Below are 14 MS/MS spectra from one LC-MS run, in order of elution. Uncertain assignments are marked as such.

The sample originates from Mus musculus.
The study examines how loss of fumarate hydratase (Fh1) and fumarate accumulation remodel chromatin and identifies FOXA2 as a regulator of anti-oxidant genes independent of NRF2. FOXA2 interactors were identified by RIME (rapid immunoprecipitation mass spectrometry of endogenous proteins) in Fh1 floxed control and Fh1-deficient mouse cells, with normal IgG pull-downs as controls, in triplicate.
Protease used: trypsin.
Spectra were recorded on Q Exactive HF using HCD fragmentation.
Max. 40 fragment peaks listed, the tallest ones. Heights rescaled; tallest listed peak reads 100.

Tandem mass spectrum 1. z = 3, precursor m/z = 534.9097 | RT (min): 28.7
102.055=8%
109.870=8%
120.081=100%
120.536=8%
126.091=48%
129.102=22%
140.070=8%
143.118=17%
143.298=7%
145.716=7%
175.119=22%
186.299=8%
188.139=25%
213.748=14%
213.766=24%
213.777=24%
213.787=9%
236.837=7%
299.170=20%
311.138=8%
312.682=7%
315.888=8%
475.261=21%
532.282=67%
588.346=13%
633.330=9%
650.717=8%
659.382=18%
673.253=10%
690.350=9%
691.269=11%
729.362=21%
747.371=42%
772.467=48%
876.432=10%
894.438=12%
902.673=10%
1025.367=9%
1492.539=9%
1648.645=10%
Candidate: QTSAM(+15.99)SSFGGTGGGSVR [strong]
Share of listed intensity explained: 43%; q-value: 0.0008; Residues whose order the peaks leave open: Q1-S7, G13-V16
Annotated peaks:
120.081  imm F
175.119  y1+
475.261  y5+
532.282  y6+
633.330  y7+
690.350  y8+
691.269  b7-H2O+
729.362  y9-H2O+
747.371  y9+
876.432  y10-H2O+
894.438  y10+

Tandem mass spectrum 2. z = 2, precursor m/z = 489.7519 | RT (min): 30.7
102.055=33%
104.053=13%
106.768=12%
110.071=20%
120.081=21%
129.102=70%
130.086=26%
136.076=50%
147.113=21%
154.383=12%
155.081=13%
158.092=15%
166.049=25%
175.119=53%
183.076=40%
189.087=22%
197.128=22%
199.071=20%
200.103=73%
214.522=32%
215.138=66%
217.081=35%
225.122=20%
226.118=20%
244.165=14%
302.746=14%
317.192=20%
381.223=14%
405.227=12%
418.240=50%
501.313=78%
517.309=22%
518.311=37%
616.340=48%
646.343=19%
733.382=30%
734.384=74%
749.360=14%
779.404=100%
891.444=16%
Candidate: AQYDAIAAR [very strong]
Share of listed intensity explained: 37%; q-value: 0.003; Residues whose order the peaks leave open: A1-Q2, A5-I6
Annotated peaks:
136.076  imm Y
158.092  y1-NH3+
175.119  y1+
183.076  b2-NH3+
200.103  b2+
317.192  y3+
501.313  y5+
616.340  y6+
779.404  y7+

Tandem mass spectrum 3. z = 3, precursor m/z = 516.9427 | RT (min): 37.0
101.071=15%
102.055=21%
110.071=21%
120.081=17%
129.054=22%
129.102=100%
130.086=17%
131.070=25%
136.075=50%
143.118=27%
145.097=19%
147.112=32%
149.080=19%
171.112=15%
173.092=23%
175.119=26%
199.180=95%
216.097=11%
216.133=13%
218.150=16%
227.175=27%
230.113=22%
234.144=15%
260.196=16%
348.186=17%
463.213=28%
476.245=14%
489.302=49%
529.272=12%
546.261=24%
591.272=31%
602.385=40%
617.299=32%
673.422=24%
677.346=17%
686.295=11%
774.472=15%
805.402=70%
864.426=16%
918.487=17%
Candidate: SKEEETATAITQLK [very strong]
Share of listed intensity explained: 35%; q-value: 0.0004; Residues whose order the peaks leave open: S1-K2, E4-A7, T11-Q12
Annotated peaks:
101.071  imm Q
102.055  imm E
129.102  y1-H2O+
130.086  y1-NH3+
147.112  y1+
173.092  b3++
216.133  b2+
260.196  y2+
489.302  y4+
602.385  y5+
673.422  y6+
686.295  b6-H2O+
774.472  y7+
Likely also present: ILGATIDNSK, charge 2, m/z 516.29; its peaks: b2+ 227.175, y2+ 234.144, y3+ 348.186, y4+ 463.213, y6+ 677.346, y8+ 805.402, y9+ 918.487

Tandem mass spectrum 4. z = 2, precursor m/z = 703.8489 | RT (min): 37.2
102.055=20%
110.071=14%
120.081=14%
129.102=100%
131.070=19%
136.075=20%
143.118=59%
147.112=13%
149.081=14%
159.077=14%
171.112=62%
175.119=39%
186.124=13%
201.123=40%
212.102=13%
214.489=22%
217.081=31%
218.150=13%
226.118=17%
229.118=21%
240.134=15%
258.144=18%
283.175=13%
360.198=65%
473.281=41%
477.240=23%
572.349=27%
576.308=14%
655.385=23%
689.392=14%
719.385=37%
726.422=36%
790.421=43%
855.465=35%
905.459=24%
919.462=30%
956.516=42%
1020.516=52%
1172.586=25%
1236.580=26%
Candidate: VASETEAM(+15.99)VLGQR [very strong]
Share of listed intensity explained: 64%; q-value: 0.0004; Residues whose order the peaks leave open: V1-A2, G11-Q12
Annotated peaks:
102.055  imm E
143.118  a2+
159.077  internal-AS
171.112  b2+
175.119  y1+
217.081  internal-SE
240.134  b3-H2O+
258.144  b3+
360.198  y3+
473.281  y4+
572.349  y5+
655.385  y6-CH4SO+
719.385  y6+
726.422  y7-CH4SO+
790.421  y7+
855.465  y8-CH4SO+
919.462  y8+
956.516  y9-CH4SO+
1020.516  y9+
1172.586  y11-CH4SO+
1236.580  y11+

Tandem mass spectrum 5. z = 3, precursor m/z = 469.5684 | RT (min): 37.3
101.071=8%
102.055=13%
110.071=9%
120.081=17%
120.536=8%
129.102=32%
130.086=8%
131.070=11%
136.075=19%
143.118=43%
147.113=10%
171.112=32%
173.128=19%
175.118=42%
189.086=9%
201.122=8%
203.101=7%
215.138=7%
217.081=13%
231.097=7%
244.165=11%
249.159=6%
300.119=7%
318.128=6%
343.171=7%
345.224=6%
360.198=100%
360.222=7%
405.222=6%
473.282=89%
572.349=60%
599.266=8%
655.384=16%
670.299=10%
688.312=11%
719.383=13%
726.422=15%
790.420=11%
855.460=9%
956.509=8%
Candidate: VASETEAM(+15.99)VLGQR [very strong]
Share of listed intensity explained: 75%; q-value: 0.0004; Residues whose order the peaks leave open: V1-A2, S3-E6, G11-Q12
Annotated peaks:
101.071  imm Q
102.055  imm E
143.118  a2+
171.112  b2+
175.118  y1+
189.086  internal-SE-CO
203.101  internal-ET-CO
217.081  internal-SE
231.097  internal-ET
300.119  internal-SET-H2O
318.128  internal-SET
343.171  y3-NH3+
360.198  y3+
473.282  y4+
572.349  y5+
599.266  b6-H2O+
655.384  y6-CH4SO+
670.299  b7-H2O+
688.312  b7+
719.383  y6+
726.422  y7-CH4SO+
790.420  y7+
855.460  y8-CH4SO+
956.509  y9-CH4SO+

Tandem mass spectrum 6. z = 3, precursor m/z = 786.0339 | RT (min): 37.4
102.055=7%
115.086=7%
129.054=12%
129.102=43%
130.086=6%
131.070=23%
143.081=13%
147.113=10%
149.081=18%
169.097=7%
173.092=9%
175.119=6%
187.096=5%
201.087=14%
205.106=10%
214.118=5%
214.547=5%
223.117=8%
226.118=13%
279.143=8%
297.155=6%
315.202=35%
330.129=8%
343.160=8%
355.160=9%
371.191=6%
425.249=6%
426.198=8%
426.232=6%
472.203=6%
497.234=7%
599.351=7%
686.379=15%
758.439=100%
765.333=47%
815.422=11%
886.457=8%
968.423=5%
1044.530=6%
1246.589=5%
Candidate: AAAEEPQEAAAASDGTAESGVQPAK [very strong]
Share of listed intensity explained: 46%; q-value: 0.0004; Residues whose order the peaks leave open: P6-A10, S13-D14, G15-T16, G20-Q22, P23-A24
Annotated peaks:
102.055  imm E
115.086  a2+
129.102  y1-H2O+
130.086  y1-NH3+
143.081  b2+
147.113  y1+
214.118  b3+
297.155  internal-QPA
315.202  y3+
330.129  internal-AEE
343.160  b4+
355.160  internal-EPQ
425.249  y4-H2O+
426.198  internal-PQEA
426.232  y4-NH3+
472.203  b5+
497.234  internal-PQEAA
599.351  y6+
686.379  y7+
815.422  y8+
886.457  y9+
968.423  b10+
1044.530  y11+
1246.589  y13+

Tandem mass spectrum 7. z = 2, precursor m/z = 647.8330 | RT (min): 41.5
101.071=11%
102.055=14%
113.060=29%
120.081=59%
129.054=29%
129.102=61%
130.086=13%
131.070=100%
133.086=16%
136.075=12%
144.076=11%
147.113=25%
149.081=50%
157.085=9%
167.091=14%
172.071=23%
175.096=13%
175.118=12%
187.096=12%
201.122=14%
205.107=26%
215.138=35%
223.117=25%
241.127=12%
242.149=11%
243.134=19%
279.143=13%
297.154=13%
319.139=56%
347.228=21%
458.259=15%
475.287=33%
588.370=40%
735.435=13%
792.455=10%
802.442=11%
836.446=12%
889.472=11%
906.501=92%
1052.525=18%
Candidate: IESEGYLQVEK [strong]
Share of listed intensity explained: 22%; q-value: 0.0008; Residues whose order the peaks leave open: I1-E2, S3-E4, G5-E10
Annotated peaks:
101.071  imm Q
102.055  imm E
129.102  y1-H2O+
130.086  y1-NH3+
136.075  imm Y
147.113  y1+
215.138  a2+
243.134  b2+
836.446  y7+
1052.525  y9+

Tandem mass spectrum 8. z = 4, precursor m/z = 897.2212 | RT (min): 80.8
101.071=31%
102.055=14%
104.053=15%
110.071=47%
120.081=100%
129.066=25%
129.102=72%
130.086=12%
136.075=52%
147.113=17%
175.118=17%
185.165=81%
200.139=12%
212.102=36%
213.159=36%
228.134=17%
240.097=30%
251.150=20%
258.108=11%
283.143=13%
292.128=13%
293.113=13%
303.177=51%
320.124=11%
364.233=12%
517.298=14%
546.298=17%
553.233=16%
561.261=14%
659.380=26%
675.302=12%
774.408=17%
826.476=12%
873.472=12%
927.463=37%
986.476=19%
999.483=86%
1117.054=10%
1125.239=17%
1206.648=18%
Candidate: VLSADALRPGM(+15.99)LLTGTVSSLEDHGYLVDIGVGGTR [strong]
Share of listed intensity explained: 37%; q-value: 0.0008; Residues whose order the peaks leave open: V1-L2, S3-R8, P9-L13, T14-H23, G24-L26, G30-T34
Annotated peaks:
102.055  imm E
104.053  imm M
110.071  imm H
136.075  imm Y
175.118  y1+
185.165  a2+
213.159  b2+
258.108  internal-ADA
546.298  y6+
659.380  y7+
774.408  y8+
826.476  b8+
873.472  y9+
1117.054  y22++
1125.239  y33+++
1206.648  y12+

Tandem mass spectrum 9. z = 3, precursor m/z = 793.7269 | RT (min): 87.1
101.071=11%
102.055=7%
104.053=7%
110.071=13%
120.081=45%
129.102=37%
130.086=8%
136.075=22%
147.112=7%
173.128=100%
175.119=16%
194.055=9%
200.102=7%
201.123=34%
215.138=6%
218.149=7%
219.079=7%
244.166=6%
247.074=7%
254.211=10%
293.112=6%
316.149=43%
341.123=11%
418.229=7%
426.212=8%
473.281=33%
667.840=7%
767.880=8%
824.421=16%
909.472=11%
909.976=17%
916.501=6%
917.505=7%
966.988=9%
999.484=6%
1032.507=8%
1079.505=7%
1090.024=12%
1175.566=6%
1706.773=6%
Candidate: SLDMDGIIAEVRAQYEDIANR [very strong]
Share of listed intensity explained: 66%; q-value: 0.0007; Residues whose order the peaks leave open: S1-L2, G6-I7, A9-E10, V11-R12, A13-D17, I18-N20
Annotated peaks:
101.071  imm Q
102.055  imm E
104.053  imm M
136.075  imm Y
173.128  a2+
175.119  y1+
200.102  internal-AQ
201.123  b2+
219.079  internal-DM-CO
247.074  internal-DM
293.112  internal-YE
316.149  b3+
473.281  y4+
667.840  y11++
767.880  y13++
824.421  y14++
909.472  y16++
909.976  y16++ M+1
966.988  y17++
1032.507  y18++
1079.505  y9+
1090.024  y19++

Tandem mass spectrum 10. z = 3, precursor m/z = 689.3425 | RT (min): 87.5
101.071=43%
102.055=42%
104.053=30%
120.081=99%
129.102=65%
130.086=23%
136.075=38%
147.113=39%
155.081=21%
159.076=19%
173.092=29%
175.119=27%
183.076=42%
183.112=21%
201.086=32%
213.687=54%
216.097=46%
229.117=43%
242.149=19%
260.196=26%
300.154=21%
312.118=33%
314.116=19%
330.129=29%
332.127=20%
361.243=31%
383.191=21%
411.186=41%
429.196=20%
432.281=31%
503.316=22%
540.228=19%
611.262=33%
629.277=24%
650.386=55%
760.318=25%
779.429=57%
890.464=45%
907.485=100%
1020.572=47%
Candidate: EAEVEAMASQIQEFAATLK [very strong]
Share of listed intensity explained: 87%; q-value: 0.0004; Residues whose order the peaks leave open: E1-A2, E5-A6, A8-Q10
Annotated peaks:
101.071  imm Q
102.055  a1+
104.053  imm M
120.081  imm F
129.102  y1-H2O+
130.086  y1-NH3+
147.113  y1+
159.076  internal-AS
173.092  a2+
183.076  b2-H2O+
201.086  b2+
216.097  internal-SQ
229.117  internal-EV
242.149  internal-QI
260.196  y2+
300.154  internal-AEV
312.118  b3-H2O+
314.116  internal-EAM-H2O
330.129  b3+
332.127  internal-EAM
361.243  y3+
411.186  b4-H2O+
429.196  b4+
432.281  y4+
503.316  y5+
540.228  b5-H2O+
611.262  b6-H2O+
629.277  b6+
650.386  y6+
760.318  b7+
779.429  y7+
890.464  y8-NH3+
907.485  y8+
1020.572  y9+

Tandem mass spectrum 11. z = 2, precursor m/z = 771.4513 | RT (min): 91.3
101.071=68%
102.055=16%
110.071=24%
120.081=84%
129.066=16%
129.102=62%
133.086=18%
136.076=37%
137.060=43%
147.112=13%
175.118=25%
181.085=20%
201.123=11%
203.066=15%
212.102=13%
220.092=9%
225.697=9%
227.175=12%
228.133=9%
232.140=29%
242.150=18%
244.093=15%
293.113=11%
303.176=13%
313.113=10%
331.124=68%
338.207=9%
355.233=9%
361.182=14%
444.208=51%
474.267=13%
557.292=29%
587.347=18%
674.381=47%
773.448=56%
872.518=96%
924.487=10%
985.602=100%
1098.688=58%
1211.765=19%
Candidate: SDQLLIVVSILEGR [very strong]
Share of listed intensity explained: 67%; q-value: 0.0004; Residues whose order the peaks leave open: S1-D2
Annotated peaks:
101.071  imm Q
102.055  imm E
175.118  y1+
201.123  internal-SI
203.066  b2+
227.175  internal-LL
232.140  y2+
242.150  internal-QL
244.093  internal-DQ
313.113  b3-H2O+
331.124  b3+
355.233  internal-QLL
361.182  y3+
444.208  b4+
474.267  y4+
557.292  b5+
587.347  y5+
674.381  y6+
773.448  y7+
872.518  y8+
985.602  y9+
1098.688  y10+
1211.765  y11+

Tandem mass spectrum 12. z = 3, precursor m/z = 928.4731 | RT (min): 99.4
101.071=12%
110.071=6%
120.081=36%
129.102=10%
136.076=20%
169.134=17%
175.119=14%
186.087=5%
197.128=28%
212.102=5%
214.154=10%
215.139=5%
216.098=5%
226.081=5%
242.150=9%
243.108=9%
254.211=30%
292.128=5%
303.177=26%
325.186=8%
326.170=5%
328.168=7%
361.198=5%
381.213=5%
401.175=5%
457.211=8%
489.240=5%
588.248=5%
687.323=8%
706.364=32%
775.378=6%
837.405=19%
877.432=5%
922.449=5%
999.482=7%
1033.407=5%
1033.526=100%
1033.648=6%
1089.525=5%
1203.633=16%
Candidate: QLTMMVAFTTITNQGLPVMPTFWR [strong]
Share of listed intensity explained: 72%; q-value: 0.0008; Residues whose order the peaks leave open: Q1-L2, T3-A7, T9-Q14, G15-L16, P17-V18, P20-F22
Annotated peaks:
101.071  a1+
120.081  imm F
169.134  internal-PV-CO
175.119  y1+
186.087  internal-QG
197.128  internal-PV
214.154  a2+
215.139  internal-LT
216.098  internal-TN
242.150  b2+
243.108  internal-NQ
325.186  b3-H2O+
326.170  b3-NH3+
328.168  internal-PVM
361.198  y2+
401.175  internal-TNQG
457.211  b4-NH3+
588.248  b5-NH3+
687.323  b6-NH3+
706.364  y5+
775.378  b7+
837.405  y6+
922.449  b8+
1033.526  y8+
1203.633  y10+

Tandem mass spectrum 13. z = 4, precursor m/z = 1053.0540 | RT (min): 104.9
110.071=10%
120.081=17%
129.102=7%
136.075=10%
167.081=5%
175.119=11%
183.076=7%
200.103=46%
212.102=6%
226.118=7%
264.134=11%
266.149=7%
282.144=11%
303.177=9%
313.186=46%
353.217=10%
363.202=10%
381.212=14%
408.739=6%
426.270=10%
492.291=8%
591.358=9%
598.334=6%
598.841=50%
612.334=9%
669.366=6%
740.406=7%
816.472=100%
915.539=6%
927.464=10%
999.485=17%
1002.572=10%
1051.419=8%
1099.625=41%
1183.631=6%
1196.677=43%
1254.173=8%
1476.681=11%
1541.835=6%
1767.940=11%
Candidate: AQLLGEGFTDESLDLLAASLFLHPEPFTPPSVPQVGFLR [strong]
Share of listed intensity explained: 80%; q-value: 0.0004; Residues whose order the peaks leave open: A1-Q2, G5-E6, G7-D14, A17-H23, P24-E25, P26-T28, P33-Q34, G36-L38
Annotated peaks:
110.071  imm H
120.081  imm F
175.119  y1+
183.076  b2-NH3+
200.103  b2+
226.118  internal-PQ
264.134  internal-PPS-H2O
282.144  internal-PPS
313.186  b3+
381.212  internal-PPSV
408.739  y7++
426.270  b4+
492.291  y4+
591.358  y5+
598.841  y11++
612.334  b6+
816.472  y7+
915.539  y8+
1002.572  y9+
1099.625  y10+
1196.677  y11+
1254.173  y23++
1476.681  b14+
1541.835  y14+
1767.940  y16+

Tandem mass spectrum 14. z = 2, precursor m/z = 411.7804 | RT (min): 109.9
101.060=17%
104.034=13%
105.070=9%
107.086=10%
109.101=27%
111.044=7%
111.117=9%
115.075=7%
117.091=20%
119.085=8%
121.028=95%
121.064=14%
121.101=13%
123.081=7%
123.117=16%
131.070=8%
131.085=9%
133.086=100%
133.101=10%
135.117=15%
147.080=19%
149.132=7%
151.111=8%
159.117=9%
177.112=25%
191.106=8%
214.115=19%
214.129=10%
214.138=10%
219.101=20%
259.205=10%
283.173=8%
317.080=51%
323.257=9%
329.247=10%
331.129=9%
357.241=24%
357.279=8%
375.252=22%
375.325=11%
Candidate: unknown